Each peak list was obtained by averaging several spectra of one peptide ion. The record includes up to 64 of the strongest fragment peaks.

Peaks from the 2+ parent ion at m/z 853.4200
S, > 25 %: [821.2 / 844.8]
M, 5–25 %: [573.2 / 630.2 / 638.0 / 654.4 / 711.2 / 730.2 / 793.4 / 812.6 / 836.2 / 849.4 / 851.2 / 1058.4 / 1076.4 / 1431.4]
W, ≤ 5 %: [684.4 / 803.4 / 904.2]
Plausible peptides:
1) ALTNM(ox)THQYGGIQQK	fairly confident
Mods: oxidation on M5
Molecular formula: C72H116N22O24S
Backbone bonds with an ion: 5 of 14
Peak assignments: 573.2 y5+, 793.4 y7+, 1058.4 y9+, 711.2 y12++, 1076.4 b9+, 904.2 y8-NH3+, 630.2 y6+ or b6-H2O+

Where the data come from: Sample organism: Danio rerio. Fragmentation mode: CID. Fragment masses are of low resolution, good to about 0.5 m/z.